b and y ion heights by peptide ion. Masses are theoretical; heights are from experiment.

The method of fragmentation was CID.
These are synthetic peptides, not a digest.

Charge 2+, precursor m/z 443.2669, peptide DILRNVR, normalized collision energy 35
175.119	7	y1
229.118	4	b2
274.187	2	y2
329.211	3	y5++
385.753	100	y6++
388.230	5	y3
498.303	2	b4
612.346	4	b5
711.415	10	b6

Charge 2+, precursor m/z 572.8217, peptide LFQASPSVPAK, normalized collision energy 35
218.150	3	y2
261.160	25	b2
299.682	5	y6++
315.203	100	y3
343.198	1	y7++
389.218	35	b3
414.271	4	y4
442.745	88	y9++
460.255	35	b4
501.303	3	y5
516.280	14	y10++
547.287	39	b5
598.356	82	y6
685.388	69	y7
731.372	2	b7
756.425	85	y8
830.441	71	b8
884.484	64	y9
998.531	4	b10
1031.552	1	y10

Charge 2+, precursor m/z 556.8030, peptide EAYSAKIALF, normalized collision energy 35
166.086	63	y1
201.087	14	b2
279.170	55	y2
350.207	10	y3
364.150	12	b3
417.721	4	b8++
451.182	10	b4
456.763	39	y8++
463.292	24	y4
474.263	47	b9++
522.219	14	b5
591.386	65	y5
650.314	6	b6
662.424	41	y6
749.456	49	y7
763.398	10	b7
834.436	33	b8
912.519	39	y8
947.520	100	b9

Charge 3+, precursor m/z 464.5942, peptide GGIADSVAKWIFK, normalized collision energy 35
228.134	5	b3
299.171	2	b4
446.276	4	y7++
489.792	2	y8++
547.306	15	y9++
582.824	100	y10++
639.366	11	y11++

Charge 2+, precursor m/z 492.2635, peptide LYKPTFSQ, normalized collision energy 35
147.076	4	y1
234.108	12	y2
277.155	29	b2
381.177	4	y3
405.250	17	b3
419.229	2	b7++
435.721	5	y7++
482.225	10	y4
579.277	75	y5
603.350	5	b5
707.372	100	y6
750.419	20	b6
837.451	22	b7
870.436	11	y7

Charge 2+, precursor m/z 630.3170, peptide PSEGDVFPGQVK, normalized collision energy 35
185.092	3	b2
246.181	3	y2
314.135	7	b3
371.156	6	b4
374.240	1	y3
431.261	5	y4
486.183	43	b5
528.314	100	y5
581.791	3	y11++
585.251	18	b6
675.382	81	y6
732.320	34	b7
774.451	54	y7
829.373	3	b8
889.478	19	y8
946.499	43	y9
1014.453	9	b10
1075.542	38	y10
1113.521	9	b11
1162.574	18	y11

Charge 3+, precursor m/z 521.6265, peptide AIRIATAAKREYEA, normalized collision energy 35
185.128	3	b2
219.098	2	y2
227.660	1	b4++
263.179	1	b5++
313.703	5	b6++
341.230	9	b3
349.221	5	b7++
382.161	4	y3
384.740	3	b8++
398.203	13	y6++
433.722	24	y7++
448.787	13	b9++
454.314	8	b4
469.241	23	y8++
511.203	1	y4
525.351	9	b5
526.838	7	b10++
555.283	4	y10++
591.359	40	b11++
611.825	9	y11++
626.398	24	b6
667.305	23	y5
672.891	68	b12++
689.875	8	y12++
697.436	38	b7
737.412	100	b13++
746.418	21	y13++
768.473	20	b8
795.400	18	y6
866.437	12	y7
896.568	1	b9
937.474	5	y8

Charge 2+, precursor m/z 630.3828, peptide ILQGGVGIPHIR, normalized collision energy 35
227.175	3	b2
288.203	2	y2
355.234	4	b3
412.255	2	b4
425.262	2	y3
469.277	3	b5
517.299	22	y10++
522.315	100	y4
568.345	8	b6
573.841	8	y11++
635.399	2	y5
692.420	37	y6
738.451	27	b8
791.489	6	y7
848.510	7	y8
905.532	23	y9
972.562	2	b10
1033.590	7	y10
1085.647	5	b11

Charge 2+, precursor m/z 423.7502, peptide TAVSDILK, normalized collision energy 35
173.092	32	b2
272.160	7	b3
337.708	3	y6++
359.193	1	b4
373.281	1	y3
488.308	2	y4
575.340	28	y5
674.408	100	y6
700.388	2	b7
745.445	3	y7

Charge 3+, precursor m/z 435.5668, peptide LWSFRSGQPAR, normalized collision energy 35
300.171	15	b2
343.209	2	y3
386.215	1	y7++
459.749	2	y8++
503.265	100	y9++
596.305	6	y10++

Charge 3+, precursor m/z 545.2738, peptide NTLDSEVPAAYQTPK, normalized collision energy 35
216.098	36	b2
329.182	9	b3
438.235	91	y8++
660.284	18	b6
709.862	100	y13++
759.352	27	b7
760.386	9	y14++
875.462	9	y8

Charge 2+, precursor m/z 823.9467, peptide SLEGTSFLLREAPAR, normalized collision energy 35
330.166	1	b3
343.209	8	y3
414.246	36	y4
463.283	1	y8++
536.817	3	y9++
543.289	12	y5
580.333	6	y10++
617.327	2	b11++
630.857	3	y11++
659.367	100	y12++
699.390	2	y6
701.372	1	b13++
723.889	7	y13++
780.431	6	y14++
812.474	1	y7
925.558	1	y8
1104.605	11	b10
1233.647	41	b11
1304.684	23	b12
1472.774	16	b14